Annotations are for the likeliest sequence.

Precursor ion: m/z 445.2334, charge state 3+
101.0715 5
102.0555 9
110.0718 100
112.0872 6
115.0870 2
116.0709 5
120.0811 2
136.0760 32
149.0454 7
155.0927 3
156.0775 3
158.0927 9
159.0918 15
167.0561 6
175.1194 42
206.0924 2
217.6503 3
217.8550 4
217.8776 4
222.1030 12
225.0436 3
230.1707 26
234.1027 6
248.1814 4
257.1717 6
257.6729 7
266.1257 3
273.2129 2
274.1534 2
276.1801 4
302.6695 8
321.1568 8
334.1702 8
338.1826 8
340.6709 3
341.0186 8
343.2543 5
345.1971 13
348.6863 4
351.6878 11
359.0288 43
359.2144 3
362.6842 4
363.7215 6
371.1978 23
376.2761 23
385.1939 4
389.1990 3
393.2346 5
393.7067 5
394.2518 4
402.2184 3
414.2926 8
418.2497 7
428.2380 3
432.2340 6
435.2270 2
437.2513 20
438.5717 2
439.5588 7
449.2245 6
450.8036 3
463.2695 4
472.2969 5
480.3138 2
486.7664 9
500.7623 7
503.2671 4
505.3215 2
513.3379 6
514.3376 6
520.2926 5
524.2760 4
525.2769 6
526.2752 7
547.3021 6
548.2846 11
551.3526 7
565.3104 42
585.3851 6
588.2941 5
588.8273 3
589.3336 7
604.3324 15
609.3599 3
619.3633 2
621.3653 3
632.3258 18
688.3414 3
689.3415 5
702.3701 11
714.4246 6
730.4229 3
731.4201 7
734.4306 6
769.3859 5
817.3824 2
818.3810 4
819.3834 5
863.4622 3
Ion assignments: 175.12 [y1], 338.18 [y2], 437.25 [y3], 565.31 [y4], 702.37 [y5], 351.69 [y5++], 345.20 [b1], 632.33 [b3], 769.39 [b4], 385.19 [b4++], 449.22 [b5++], 158.09 [y1-NH3], 321.16 [y2-NH3], 547.30 [y4-H2O], 548.28 [y4-NH3], 428.24 [b2-H2O], 418.25 [a2], 604.33 [a3], 439.56 [p-NH3+++], 266.13 [int HQ], 101.07 [imm Q], 110.07 [imm H], 112.09 [imm R-NH3], 136.08 [imm Y], 159.09 [imm W], 230.17 [intact tag]
ID: [TMT6plex]-DTWHQVYR
Probability: 0.99
Modifications: a TMT 6/10/11-plex tag on the N-terminus
Theoretical neutral mass: 1332.6778 Da
Precursor error: +0.4 ppm
Share of listed intensity explained: 51%
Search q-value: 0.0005
Protein match: Dynamin-like GTPase OPA1, mitochondrial (Opa1, Q2TA68)
Protein positions: 835-842
Residues the ladder does not order: T2-W3

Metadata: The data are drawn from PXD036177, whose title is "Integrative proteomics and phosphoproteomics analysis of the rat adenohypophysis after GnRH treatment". The sample was taken from Rattus norvegicus. Sample conditions: material: adenohypophysis; multiplexed conditions: negative control and GnRH (gonadorelin) treated. Proteins were digested with trypsin. Mass spectrometer: Q Exactive HF. Fragmentation method: HCD.